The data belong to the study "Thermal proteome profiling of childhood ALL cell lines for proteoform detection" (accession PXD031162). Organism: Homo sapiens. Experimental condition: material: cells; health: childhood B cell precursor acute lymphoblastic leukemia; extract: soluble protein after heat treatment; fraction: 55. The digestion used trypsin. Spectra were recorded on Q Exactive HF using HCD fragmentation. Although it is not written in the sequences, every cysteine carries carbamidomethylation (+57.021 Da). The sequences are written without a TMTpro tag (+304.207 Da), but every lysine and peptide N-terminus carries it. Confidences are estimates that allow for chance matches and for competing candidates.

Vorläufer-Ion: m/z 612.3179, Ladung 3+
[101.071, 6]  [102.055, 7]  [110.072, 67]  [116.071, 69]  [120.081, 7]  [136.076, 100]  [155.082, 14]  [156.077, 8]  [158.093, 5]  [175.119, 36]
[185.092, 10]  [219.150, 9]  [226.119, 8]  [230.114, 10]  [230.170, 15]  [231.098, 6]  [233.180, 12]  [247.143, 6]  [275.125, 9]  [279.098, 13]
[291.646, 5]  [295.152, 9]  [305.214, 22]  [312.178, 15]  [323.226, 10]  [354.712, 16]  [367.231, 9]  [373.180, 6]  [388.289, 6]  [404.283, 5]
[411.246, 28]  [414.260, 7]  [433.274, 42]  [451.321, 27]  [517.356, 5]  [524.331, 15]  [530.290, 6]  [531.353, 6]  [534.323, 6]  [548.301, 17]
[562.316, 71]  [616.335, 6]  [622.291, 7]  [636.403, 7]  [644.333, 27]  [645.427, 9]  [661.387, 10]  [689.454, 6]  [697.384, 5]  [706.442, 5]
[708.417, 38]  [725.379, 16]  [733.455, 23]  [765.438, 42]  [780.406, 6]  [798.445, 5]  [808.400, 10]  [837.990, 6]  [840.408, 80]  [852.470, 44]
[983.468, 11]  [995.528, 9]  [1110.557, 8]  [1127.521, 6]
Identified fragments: [(175.119, "y1 +R"), (312.178, "y2 +H"), (411.246, "y3 +V"), (524.331, "y4 +I"), (708.417, "y6 +PS"), (354.712, "y6++"), (765.438, "y7 +G"), (852.470, "y8 +S"), (995.528, "y9 +E(me)"), (1110.557, "y10 +D"), (433.274, "b1 +Q"), (562.316, "b2 +E"), (725.379, "b3 +Y"), (840.408, "b4 +D"), (983.468, "b5 +E(me)"), (1127.521, "b7 +SG"), (158.093, "y1-NH3"), (295.152, "y2-NH3"), (534.323, "a2"), (697.384, "a3"), (155.082, "GP internal"), (185.092, "PS internal"), (231.098, "E(me)S internal"), (279.098, "YD internal"), (101.071, "imm. Q"), (102.055, "imm. E"), (110.072, "imm. H"), (136.076, "imm. Y"), (305.214, "tag ion")]
ID: QEYDE(me)SGPSIVHR (prob. 0.90)
Modifications: methylation on E5; Theoretical neutral mass: 1833.9182 Da; Precursor mass error: +7.5 ppm; Bonds covered: 11 of 12; Stretches of unproven order: P8-S9